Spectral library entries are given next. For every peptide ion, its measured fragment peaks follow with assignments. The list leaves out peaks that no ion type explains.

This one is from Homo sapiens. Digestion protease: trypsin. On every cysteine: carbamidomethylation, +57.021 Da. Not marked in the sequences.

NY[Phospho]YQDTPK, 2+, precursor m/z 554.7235
<peaks>
216.040 <49> <Y(ph) immonium>
244.163 <84> <y2>
330.082 <182> <a2>
345.211 <218> <y3>
358.079 <252> <b2>
379.105 <89> <internal-Y[Phospho]Y-CO>
407.098 <69> <internal-Y[Phospho]Y>
442.228 <46> <y4-H2O>
460.242 <358> <y4>
489.186 <40> <y7-NH3^2+>
493.148 <50> <a3>
508.200 <65> <internal-YQDT>
521.144 <53> <b3>
535.157 <35> <internal-Y[Phospho]YQ>
571.277 <314> <y5-NH3>
588.298 <435> <y5>
632.174 <37> <b4-NH3>
649.198 <40> <b4>
733.360 <78> <y6-H2O>
751.365 <999> <y6>
764.224 <61> <b5>
994.387 <247> <y7>
</peaks>
Conf.: 0.99

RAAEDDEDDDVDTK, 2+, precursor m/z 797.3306
<peaks>
248.164 <226> <y2>
345.180 <137> <y3-H2O>
363.187 <577> <y3>
462.254 <629> <y4>
543.255 <503> <b5>
577.280 <150> <y5>
641.250 <89> <b6-NH3>
658.279 <498> <b6>
664.751 <166> <b12-H2O^2+>
787.327 <303> <b7>
807.335 <127> <y7>
936.375 <362> <y8>
1017.365 <362> <b9>
1033.388 <92> <y9-H2O>
1051.407 <295> <y9>
1132.405 <999> <b10>
1231.467 <143> <b11>
1346.499 <627> <b12>
1447.538 <181> <b13>
</peaks>
Conf.: 0.99